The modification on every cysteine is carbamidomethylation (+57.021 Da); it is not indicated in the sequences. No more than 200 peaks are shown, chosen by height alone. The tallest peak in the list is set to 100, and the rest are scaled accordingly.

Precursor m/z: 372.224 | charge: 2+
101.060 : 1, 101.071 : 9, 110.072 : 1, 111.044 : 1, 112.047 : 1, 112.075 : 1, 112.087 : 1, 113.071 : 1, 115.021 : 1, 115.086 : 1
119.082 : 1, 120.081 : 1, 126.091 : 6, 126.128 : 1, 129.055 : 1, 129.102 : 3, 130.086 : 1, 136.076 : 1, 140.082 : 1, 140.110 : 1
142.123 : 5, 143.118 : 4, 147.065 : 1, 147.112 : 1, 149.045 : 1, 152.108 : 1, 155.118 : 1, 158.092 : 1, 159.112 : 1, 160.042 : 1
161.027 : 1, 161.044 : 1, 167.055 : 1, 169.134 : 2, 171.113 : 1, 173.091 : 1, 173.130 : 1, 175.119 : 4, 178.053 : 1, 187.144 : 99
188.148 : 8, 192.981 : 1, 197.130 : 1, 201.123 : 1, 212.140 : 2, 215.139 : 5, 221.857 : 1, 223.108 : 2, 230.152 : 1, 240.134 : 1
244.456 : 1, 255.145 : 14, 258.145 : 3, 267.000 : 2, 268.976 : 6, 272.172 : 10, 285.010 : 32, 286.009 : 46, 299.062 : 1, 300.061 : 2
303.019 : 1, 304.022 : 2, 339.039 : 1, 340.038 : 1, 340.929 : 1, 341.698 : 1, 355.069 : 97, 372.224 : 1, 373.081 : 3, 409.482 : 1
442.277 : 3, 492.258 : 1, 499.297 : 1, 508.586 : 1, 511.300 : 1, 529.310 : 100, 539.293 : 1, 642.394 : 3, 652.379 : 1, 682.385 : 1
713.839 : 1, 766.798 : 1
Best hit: TISGIPR - 98%
Mods: none | Elemental formula: C32H58N10O10 | Calculated mass: 742.4337 Da | Source protein: Actin remodeling regulator NHS (NHS, Q6T4R5) | Taxon: Homo sapiens | Precursor neutral mass: 742.433 Da
Fragment matches: 175.12 is y1 | 272.17 is y2 | 442.28 is y4 | 529.31 is y5 | 642.39 is y6 | 215.14 is b2 | 158.09 is y1-NH3 | 255.15 is y2-NH3 | 511.30 is y5-H2O | 197.13 is b2-H2O | 187.14 is a2 | 372.22 is parent 2+ | 143.12 is internal GI-CO | 171.11 is internal GI | 173.13 is internal IS-CO | 201.12 is internal IS | 240.13 is internal ISG-H2O | 258.15 is internal ISG | 112.09 is immonium R-NH3 | 188.15 is a2 13C

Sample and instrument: Protease: trypsin. Mass spectrometer used: Orbitrap Fusion. Processing: isotope clusters collapsed and converted to charge 1; other peaks left as measured.